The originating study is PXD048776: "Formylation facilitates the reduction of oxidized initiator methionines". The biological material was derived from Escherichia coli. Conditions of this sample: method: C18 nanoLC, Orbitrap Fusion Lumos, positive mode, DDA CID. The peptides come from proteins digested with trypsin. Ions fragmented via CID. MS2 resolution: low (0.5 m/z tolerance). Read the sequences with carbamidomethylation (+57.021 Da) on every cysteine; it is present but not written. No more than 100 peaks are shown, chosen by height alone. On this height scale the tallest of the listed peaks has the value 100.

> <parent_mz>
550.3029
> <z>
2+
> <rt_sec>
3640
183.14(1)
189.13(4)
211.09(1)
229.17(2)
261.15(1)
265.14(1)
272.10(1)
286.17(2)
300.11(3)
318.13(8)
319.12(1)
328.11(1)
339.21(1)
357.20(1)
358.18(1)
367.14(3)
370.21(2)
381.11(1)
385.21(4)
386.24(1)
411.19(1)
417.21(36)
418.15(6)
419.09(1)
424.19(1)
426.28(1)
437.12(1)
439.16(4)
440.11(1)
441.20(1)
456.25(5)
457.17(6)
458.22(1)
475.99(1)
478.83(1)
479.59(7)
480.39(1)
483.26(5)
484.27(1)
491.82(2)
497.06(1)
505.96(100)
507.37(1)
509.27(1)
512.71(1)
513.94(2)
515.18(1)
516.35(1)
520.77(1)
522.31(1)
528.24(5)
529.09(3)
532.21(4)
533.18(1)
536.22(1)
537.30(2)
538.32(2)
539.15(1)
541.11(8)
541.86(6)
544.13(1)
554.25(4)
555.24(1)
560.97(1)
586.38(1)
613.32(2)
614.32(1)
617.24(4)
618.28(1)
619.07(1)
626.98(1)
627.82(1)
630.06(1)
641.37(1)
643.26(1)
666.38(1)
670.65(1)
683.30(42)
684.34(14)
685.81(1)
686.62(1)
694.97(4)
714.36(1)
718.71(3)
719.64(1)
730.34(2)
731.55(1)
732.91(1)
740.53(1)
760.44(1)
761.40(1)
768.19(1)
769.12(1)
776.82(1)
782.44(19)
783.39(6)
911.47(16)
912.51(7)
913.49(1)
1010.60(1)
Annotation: 189.13 [y2], 300.11 [y3-H2O], 318.13 [y3], 417.21 [y4], 418.15 [y4 M+1], 483.26 [b4], 484.27 [b4 M+1], 528.24 [y5-H2O], 537.30 [b5-NH3], 554.25 [b5], 555.24 [b5 M+1], 617.24 [y6], 618.28 [y6 M+1], 683.30 [b6], 684.34 [b6 M+1], 782.44 [b7], 783.39 [b7 M+1], 911.47 [b8], 912.51 [b8 M+1]
What it could be: {"IQQLAEVEVA": "confident"}
Mods: none
Precursor mass error: -0.8 ppm
Cleavages seen: 5 of 9
Protein's organism: Escherichia coli
Neutral mass: 1098.591 Da
Termini: one end was not made by the enzyme